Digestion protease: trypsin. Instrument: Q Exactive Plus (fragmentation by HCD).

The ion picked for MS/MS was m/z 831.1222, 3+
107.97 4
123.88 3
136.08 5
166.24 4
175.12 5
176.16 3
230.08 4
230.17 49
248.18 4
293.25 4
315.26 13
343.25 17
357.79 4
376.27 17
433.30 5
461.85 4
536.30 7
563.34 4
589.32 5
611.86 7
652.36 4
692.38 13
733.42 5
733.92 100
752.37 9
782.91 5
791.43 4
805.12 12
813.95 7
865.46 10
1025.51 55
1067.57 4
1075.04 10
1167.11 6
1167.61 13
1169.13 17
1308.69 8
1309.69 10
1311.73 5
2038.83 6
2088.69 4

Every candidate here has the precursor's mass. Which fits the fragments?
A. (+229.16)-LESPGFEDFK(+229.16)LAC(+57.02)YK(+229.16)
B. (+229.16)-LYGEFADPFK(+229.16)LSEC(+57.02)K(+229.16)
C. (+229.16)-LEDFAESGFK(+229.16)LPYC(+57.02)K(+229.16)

B
The b and y ion matches total 3 for A, 13 for B and 4 for C.

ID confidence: very high
Fragment matches: 733.92 is y8++; 1025.51 is b7; 230.17 is whole tag; 343.25 is b1; 376.27 is y1; 315.26 is a1; 692.38 is b4; 865.46 is y5; 1075.04 is y14++; 752.37 is y4; 813.95 is b10++; 611.86 is y6++; 536.30 is y2; 136.08 is Y immonium; 563.34 is b3; 791.43 is y9++